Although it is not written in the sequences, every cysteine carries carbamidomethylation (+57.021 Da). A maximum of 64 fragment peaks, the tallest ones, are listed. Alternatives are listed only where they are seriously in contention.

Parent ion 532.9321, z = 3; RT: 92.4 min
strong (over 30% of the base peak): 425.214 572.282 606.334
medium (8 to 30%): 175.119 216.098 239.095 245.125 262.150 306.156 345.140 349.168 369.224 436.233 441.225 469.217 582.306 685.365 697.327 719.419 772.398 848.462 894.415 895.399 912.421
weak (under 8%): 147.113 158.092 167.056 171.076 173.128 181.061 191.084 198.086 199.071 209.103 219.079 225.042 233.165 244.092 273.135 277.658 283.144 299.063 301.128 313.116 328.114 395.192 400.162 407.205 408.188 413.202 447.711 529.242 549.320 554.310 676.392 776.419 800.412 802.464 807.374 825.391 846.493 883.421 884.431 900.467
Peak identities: 175.119 (y1+ +R); 262.150 (y2+ +S); 425.214 (y3+ +Y); 572.282 (y4+ +F); 685.365 (y5+ +L); 772.398 (y6+ +S); 900.467 (y7+ +Q); 306.156 (b3+ +PAH); 469.217 (b4+ +Y); 582.306 (b5+ +L); 697.327 (b6+ +D); 349.168 (b6++); 825.391 (b7+ +Q); 413.202 (b7++); 912.421 (b8+ +S); 158.092 (y1-NH3+); 245.125 (y2-NH3+); 407.205 (y3-H2O+); 408.188 (y3-NH3+); 883.421 (y7-NH3+); 807.374 (b7-H2O+); 894.415 (b8-H2O+); 895.399 (b8-NH3+); 447.711 (b8-H2O++); 441.225 (a4+); 554.310 (a5+); 884.431 (a8+); 198.086 (int QS-H2O); 209.103 (int AH); 216.098 (int QS); 244.092 (int DQ); 273.135 (int HY-CO); 301.128 (int HY); 529.242 (int HYLD)
Leading candidate: PAHYLDQSLFYSR - 99%
Chemical formula: C74H105N19O21
Monoisotopic mass: 1595.7732 Da
Error: +0.8 ppm
Explained intensity: 66%
Backbone bonds with an ion: 10 of 12
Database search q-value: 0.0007
From protein: Oligoendopeptidase F (B9G79_01560, A0A1Z3ND22)
Position in protein: 247-259
Organism: Bdellovibrio bacteriovorus

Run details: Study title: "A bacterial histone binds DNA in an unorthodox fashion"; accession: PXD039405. The sample: organism: Bdellovibrio bacteriovorus; material: cells; extract: whole cell extract; method: Q Exactive, HCD, 120 min gradient. Protease for the digest: trypsin. Fragment ions were generated by HCD.